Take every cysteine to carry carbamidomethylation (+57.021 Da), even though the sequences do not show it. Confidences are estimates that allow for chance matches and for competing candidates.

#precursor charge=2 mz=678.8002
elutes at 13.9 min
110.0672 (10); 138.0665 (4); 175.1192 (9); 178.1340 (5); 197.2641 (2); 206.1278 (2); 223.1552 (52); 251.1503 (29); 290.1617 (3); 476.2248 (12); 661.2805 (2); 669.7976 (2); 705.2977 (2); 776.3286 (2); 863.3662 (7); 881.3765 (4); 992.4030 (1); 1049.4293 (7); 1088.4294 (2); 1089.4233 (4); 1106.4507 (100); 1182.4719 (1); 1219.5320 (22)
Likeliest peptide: HIGGESANDWDR (confident, 99%)
Elemental formula: C56H81N19O21
Calculated monoisotopic mass: 1355.5854 Da
Precursor error: +0.3 ppm
Bonds covered: 9 of 11
Protein match: Acyltransferase MbtK/IucB-like conserved domain-containing protein (SMACR_03581, A0A8S9A7N2)
Position in protein: 415-426
Protein's organism: Sordaria macrospora
Fragment matches: y1 = 175.1192, a2 = 223.1552, b2 = 251.1503, b3-H2O = 290.1617, y3 = 476.2248, prec-H2O^2 = 669.7976, y5 = 705.2977, y6 = 776.3286, y7 = 863.3662, b9 = 881.3765, y8 = 992.4030, y9 = 1049.4293, y10-H2O = 1088.4294, y10-NH3 = 1089.4233, y10 = 1106.4507, b11 = 1182.4719, y11 = 1219.5320

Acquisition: The sample was taken from Sordaria macrospora. Experimental condition: strain: R19027 (wild type); genotype: wild type; genome: PRJNA391581; material: mycelium; time: 7 days; medium: BMM liquid medium; method: trypsin digestion, pH 8. The protease here was trypsin.